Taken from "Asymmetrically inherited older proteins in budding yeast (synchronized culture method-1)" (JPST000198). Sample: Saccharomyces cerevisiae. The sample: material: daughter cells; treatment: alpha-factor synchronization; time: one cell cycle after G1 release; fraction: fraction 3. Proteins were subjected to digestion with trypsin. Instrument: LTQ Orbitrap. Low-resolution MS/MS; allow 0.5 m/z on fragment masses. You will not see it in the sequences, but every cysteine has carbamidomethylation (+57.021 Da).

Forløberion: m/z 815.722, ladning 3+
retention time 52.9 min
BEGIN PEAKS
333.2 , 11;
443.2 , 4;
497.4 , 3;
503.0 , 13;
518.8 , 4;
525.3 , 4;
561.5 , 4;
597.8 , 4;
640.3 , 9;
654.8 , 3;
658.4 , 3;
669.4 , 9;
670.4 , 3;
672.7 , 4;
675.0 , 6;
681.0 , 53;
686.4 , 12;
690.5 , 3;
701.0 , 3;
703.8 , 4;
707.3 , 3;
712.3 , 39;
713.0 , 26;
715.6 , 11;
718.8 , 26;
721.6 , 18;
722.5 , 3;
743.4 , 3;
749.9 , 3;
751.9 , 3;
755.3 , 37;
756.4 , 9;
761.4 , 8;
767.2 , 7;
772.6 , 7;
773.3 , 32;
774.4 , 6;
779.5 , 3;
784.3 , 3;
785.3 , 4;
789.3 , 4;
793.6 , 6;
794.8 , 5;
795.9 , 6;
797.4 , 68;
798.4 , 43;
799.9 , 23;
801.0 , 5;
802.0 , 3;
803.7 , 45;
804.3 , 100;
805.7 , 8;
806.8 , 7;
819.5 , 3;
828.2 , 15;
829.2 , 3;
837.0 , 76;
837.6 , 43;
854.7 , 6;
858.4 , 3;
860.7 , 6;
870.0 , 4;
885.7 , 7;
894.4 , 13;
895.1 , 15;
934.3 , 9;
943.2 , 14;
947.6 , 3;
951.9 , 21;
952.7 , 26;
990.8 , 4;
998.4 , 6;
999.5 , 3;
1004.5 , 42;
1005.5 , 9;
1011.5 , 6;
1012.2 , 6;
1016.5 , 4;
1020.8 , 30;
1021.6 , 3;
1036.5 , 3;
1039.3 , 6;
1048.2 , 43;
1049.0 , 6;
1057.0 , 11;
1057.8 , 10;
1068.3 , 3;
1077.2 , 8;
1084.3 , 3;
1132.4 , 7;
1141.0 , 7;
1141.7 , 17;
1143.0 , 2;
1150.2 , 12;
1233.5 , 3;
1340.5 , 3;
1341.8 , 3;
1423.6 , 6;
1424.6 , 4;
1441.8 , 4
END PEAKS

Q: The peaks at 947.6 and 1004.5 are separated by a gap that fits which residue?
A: Peak-to-peak difference 56.9; matches glycine (G), residue mass 57.0.

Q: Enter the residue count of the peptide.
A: 21 residues.

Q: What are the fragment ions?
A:
333.2 y3
503.0 y9^2
525.3 b4-H2O
640.3 b5-H2O
681.0 y18^3
690.5 y6
715.6 y13^2
718.8 y19^3
721.6 b12^2
749.9 b13^2
755.3 b6-H2O
756.4 b6-H2O isotope
773.3 b6
774.4 b6 isotope
793.6 y14^2
819.5 y7
828.2 y15-H2O^2
837.0 y15^2
894.4 y16^2
934.3 b16-H2O^2 or b16-NH3^2
943.2 b16^2 or y17-H2O^2
947.6 y8
951.9 y17^2
998.4 b8-H2O
1004.5 y9
1005.5 y9 isotope
1016.5 b8
1020.8 y18^2
1048.2 b18-H2O^2
1057.0 b18^2
1077.2 y19^2
1150.2 b20^2
1233.5 y11
1441.8 b12

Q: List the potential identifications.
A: EYLHDDSRPVNDGKEELDSVK
Est. probability: 99%